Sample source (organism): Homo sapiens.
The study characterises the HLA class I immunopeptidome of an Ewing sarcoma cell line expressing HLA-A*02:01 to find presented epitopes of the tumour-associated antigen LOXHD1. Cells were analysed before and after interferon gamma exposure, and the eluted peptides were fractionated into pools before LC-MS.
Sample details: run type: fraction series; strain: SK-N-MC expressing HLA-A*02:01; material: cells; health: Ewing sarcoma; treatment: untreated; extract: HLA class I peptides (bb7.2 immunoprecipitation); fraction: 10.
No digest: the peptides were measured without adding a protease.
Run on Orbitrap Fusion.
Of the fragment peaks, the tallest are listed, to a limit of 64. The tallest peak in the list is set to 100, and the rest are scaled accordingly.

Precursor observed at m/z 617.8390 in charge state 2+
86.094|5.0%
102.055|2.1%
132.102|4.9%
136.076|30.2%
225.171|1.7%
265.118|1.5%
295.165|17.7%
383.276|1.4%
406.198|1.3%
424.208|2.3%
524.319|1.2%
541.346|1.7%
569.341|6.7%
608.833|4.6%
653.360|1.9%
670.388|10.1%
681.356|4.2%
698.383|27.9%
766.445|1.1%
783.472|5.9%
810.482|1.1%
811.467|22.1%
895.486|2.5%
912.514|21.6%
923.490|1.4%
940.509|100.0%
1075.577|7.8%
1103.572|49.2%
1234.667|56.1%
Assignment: RLLGEEIEYL
Assignment confidence: 99%
Calculated monoisotopic mass: 1233.6605 Da
Precursor error: +2.4 ppm
Bond coverage: 6 of 9
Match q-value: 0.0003
From protein: Outer kinetochore KNL1 complex subunit KNL1 (KNL1, Q8NG31)
Location: 2237-2246
Taxon: Homo sapiens
Observed mass: 1233.663 Da
Order not fixed by the main ion series: R1-L3, G4-E5
Peak labels:
132.102  y1+
295.165  y2+
424.208  y3+
383.276  b3+
569.341  b5+
698.383  b6+
811.467  b7+
940.509  b8+
1103.572  b9+
406.198  y3-H2O+
681.356  b6-NH3+
923.490  b8-NH3+
541.346  a5+
670.388  a6+
783.472  a7+
912.514  a8+
1075.577  a9+
608.833  prec-H2O++
1234.667  prec+
86.094  imm(L/I)
102.055  imm(E)
136.076  imm(Y)